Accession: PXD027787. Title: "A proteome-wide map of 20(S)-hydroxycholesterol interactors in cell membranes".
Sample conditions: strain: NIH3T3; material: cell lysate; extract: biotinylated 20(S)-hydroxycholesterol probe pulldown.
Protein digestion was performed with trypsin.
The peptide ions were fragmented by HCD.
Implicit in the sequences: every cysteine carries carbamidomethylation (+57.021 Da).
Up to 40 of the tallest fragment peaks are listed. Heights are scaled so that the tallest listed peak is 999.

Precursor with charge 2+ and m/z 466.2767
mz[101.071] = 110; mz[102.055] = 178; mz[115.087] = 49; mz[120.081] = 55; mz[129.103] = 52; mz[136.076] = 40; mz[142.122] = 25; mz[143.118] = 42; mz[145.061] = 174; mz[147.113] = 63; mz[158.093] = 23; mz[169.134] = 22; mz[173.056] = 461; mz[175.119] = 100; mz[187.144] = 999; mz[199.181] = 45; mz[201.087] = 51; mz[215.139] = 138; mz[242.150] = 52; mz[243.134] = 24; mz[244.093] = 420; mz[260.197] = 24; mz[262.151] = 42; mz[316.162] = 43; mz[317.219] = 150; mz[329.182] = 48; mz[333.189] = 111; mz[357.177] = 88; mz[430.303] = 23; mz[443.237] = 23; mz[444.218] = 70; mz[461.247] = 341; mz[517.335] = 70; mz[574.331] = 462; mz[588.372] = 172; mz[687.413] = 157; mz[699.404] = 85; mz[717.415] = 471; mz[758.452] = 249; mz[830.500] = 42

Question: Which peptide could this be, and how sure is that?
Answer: TLEASLGLK
Probability: 0.99

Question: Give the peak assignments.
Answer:
102.055,immonium E
129.103,y1-H2O
147.113,y1
187.144,a2
215.139,b2
260.197,y2
317.219,y3
329.182,internal ASLG
430.303,y4
517.335,y5
588.372,y6
699.404,y7-H2O
717.415,y7
830.500,y8

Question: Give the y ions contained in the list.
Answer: y1, y2, y3, y4, y5, y6, y7 and y8.

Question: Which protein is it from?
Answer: Torsin-1A-interacting protein 1 (Tor1aip1, Q921T2), residues 530 to 538.

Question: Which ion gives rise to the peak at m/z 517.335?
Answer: m/z 517.335 = y5; the last 5 residues (SLGLK), charge 1+.